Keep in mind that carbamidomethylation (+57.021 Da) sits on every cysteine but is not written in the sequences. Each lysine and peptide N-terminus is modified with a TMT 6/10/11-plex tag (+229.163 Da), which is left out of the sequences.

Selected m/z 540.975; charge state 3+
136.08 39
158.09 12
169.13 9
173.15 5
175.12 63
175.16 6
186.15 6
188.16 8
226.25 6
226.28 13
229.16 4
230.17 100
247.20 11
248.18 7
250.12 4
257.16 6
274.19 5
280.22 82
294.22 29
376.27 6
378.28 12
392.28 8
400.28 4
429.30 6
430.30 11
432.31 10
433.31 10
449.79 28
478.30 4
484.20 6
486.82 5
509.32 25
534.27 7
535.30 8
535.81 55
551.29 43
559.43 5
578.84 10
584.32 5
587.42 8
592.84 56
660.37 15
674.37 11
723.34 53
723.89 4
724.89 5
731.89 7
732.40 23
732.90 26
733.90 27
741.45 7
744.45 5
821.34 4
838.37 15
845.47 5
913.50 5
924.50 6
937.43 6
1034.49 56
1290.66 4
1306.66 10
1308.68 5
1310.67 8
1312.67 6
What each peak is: intact tag 230.17, y1 175.12, y9 1034.49, b7(2+) 592.84, b6(2+) 535.81, y6 723.34, y4 551.29, immonium Y 136.08, b1(2+) 294.22, b4(2+) 449.79, y7 838.37, y1-NH3 158.09, b8(2+) 674.37, p-NH3(3+) 535.30, b1 587.42, b3(2+) 392.28, y4-NH3 534.27, y8 937.43, y2-NH3 257.16, internal-PVDGD 484.20, a1 559.43, b7-NH3(2+) 584.32, y2 274.19, b5(2+) 478.30, y7-NH3 821.34
Putative IDs:
#1 KPVDGDNYVR	99%
Explained intensity: 60%
Bonds covered: 9 of 9
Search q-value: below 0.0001
Taxon: Homo sapiens
Observed mass: 1619.903 Da
Stretches of unproven order: none

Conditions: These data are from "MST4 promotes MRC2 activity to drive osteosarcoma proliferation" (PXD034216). Taxon: Homo sapiens. The proteins were cleaved with trypsin. MS/MS on Orbitrap Fusion, fragmentation by HCD.